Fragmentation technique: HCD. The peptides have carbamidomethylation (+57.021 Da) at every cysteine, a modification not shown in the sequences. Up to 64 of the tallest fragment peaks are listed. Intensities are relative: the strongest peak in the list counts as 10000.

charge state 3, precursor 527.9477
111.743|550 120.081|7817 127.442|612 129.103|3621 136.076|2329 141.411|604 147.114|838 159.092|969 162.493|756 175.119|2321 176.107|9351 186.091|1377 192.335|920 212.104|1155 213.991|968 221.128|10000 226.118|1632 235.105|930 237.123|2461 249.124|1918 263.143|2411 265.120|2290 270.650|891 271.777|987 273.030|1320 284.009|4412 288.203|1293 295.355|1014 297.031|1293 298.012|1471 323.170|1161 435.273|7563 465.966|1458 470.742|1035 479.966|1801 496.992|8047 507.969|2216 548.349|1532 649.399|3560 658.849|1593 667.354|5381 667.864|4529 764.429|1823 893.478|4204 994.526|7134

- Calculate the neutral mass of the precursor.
  Neutral mass: 1580.821 Da; formula: (m/z − 1.00728) × 3.

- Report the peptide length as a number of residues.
  Number of residues: 13.

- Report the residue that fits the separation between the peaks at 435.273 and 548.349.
  gap=113.076; residue=leucine or isoleucine (L/I); residue mass=113.084

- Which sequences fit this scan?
  FTPNKTEDTIFLR
Confidence: 99%

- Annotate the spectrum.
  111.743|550[?] 120.081|7817[immonium F] 127.442|612[?] 129.103|3621[?] 136.076|2329[?] 141.411|604[?] 147.114|838[?] 159.092|969[?] 162.493|756[?] 175.119|2321[y1] 176.107|9351[?] 186.091|1377[?] 192.335|920[?] 212.104|1155[int(PN)] 213.991|968[?] 221.128|10000[a2] 226.118|1632[?] 235.105|930[?] 237.123|2461[?] 249.124|1918[b2] 263.143|2411[?] 265.120|2290[?] 270.650|891[?] 271.777|987[?] 273.030|1320[?] 284.009|4412[?] 288.203|1293[y2] 295.355|1014[?] 297.031|1293[?] 298.012|1471[?] 323.170|1161[?] 435.273|7563[y3] 465.966|1458[?] 470.742|1035[?] 479.966|1801[?] 496.992|8047[?] 507.969|2216[?] 548.349|1532[y4] 649.399|3560[y5] 658.849|1593[y11-17(2+)] 667.354|5381[y11(2+)] 667.864|4529[?] 764.429|1823[y6] 893.478|4204[y7] 994.526|7134[y8]

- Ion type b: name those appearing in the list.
  b2.

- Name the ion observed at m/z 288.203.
  What appears at m/z 288.203 is y2, namely the last 2 residues (LR), charge 1+.

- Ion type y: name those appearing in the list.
  y1, y2, y3, y4, y5, y6, y7, y8 and y11.

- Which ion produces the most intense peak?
  Peak m/z 221.128 -> a2: the first 2 residues (FT), charge 1+, minus CO.